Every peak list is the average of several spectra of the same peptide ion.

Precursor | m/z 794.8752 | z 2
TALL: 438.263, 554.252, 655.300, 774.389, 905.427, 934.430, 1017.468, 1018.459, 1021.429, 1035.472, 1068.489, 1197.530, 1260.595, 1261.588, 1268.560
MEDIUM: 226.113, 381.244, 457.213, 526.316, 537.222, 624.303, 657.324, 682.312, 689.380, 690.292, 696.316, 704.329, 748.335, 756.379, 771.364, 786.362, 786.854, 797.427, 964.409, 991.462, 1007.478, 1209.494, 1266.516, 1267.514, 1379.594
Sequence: HTAFVTNYTPQFY - 99%
Molecular formula: C76H101N17O21; Calculated mass: 1587.7358 Da; Share of listed intensity explained: 52%; Bonds covered: 7 of 12; Order not shown by the fragments: H1-F4, V5-T6, P10-Q11
Ion assignments:
| m/z | ion |
|---|---|
| 226.11 | int(PQ) |
| 457.21 | b4 |
| 537.22 | y4-NH3 |
| 554.25 | y4 |
| 655.30 | y5 |
| 657.32 | b6 |
| 704.33 | b12^2 |
| 771.36 | b7 |
| 786.36 | parent-NH3^2 |
| 786.85 | parent-NH3^2 isotope |
| 934.43 | b8 |
| 1007.48 | a9 |
| 1017.47 | b9-H2O |
| 1018.46 | b9-NH3 |
| 1035.47 | b9 |
| 1260.60 | b11 |
| 1261.59 | y10-H2O |

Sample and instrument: Organism: Zea mays. Precursors were fragmented using CID.